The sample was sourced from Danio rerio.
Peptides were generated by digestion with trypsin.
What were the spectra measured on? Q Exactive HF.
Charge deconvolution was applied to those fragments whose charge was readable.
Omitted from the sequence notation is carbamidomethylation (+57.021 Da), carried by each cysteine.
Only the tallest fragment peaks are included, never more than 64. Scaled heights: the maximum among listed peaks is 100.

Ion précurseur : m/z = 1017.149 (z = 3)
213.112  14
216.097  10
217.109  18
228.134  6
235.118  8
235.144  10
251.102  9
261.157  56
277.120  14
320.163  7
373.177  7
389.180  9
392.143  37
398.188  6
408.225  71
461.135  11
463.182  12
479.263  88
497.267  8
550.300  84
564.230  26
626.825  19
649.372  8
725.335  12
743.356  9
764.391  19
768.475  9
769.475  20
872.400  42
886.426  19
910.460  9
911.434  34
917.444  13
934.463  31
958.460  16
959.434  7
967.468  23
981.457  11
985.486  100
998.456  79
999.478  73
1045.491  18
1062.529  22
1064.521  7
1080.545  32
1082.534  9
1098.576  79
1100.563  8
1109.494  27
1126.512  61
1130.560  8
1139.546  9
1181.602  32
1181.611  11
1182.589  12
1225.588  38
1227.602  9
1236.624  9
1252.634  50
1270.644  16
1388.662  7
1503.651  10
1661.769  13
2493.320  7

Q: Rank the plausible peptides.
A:
1. VGTDQLEELITAFEDYVQSM(ox)DVAAFNK - almost certain, 99%

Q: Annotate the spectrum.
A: 216.097 = internal QS; 228.134 = internal VQ; 261.157 = y2; 277.120 = internal FE; 320.163 = internal TAF; 373.177 = b4; 392.143 = internal FED; 408.225 = y3; 463.182 = internal AFED; 479.263 = y4; 550.300 = y5; 649.372 = y6; 725.335 = b7-H2O; 743.356 = b7; 764.391 = y7; 872.400 = b8; 911.434 = y8; 934.463 = y9-CH4SO; 967.468 = b9-H2O; 985.486 = b9; 998.456 = y9; 1062.529 = y10-CH4SO; 1080.545 = b10-H2O; 1098.576 = b10; 1109.494 = y10-NH3; 1126.512 = y10; 1181.602 = b11-H2O; 1182.589 = b11-NH3; 1225.588 = y11; 1252.634 = b12-H2O; 1270.644 = b12; 1388.662 = y12; 1503.651 = y13; 1661.769 = b15

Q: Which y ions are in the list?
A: y2, y3, y4, y5, y6, y7, y8, y9, y10, y11, y12 and y13.

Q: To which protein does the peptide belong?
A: Elongation factor 1-beta (eef1b2, Q7ZV16), residues 198 to 224.

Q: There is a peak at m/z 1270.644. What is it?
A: The peak at m/z 1270.644 is b12: the first 12 residues (VGTDQLEELITA), charge 1+.

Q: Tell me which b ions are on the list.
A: b4, b7, b8, b9, b10, b12 and b15.